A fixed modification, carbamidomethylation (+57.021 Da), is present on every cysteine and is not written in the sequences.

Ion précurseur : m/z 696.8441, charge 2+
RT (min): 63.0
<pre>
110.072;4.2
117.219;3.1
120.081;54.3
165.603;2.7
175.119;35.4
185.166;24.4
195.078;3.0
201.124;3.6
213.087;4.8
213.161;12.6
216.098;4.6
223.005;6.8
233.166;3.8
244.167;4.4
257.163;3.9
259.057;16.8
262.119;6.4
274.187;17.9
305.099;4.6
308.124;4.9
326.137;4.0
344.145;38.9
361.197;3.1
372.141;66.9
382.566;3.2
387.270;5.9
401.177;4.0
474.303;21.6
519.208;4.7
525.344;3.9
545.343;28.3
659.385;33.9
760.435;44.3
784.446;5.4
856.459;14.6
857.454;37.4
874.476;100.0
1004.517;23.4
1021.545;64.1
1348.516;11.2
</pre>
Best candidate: [+27.9949]-DDLFNTNASIVR
Posterior probability: 85%
Modified residues: formylation on the N-terminus
Calculated mass: 1391.6681 Da
Error: +4.0 ppm
Bond coverage: 10 of 11
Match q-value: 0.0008
Protein match: Malate dehydrogenase (SMACR_08400, A0A8S8ZBS2)
Location: 106-117
Protein's organism: Sordaria macrospora
Stretches of unproven order: D1-D2
Fragment matches: imm F = 120.081, y1 = 175.119, int IV-CO = 185.166, int SI = 201.124, int IV = 213.161, int NT = 216.098, y2-NH3 = 257.163, b2 = 259.057, int FN = 262.119, y2 = 274.187, a3 = 344.145, b3 = 372.141, y3 = 387.270, int NTNA = 401.177, y4 = 474.303, b4 = 519.208, y5 = 545.343, y6 = 659.385, y7 = 760.435, y8-H2O = 856.459, y8-NH3 = 857.454, y8 = 874.476, y9-NH3 = 1004.517, y9 = 1021.545

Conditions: The sample material stems from Sordaria macrospora. Recorded for this sample: genotype: wild type; medium: SWG medium. enzyme=trypsin. Spectra were recorded on Q Exactive HF using HCD fragmentation.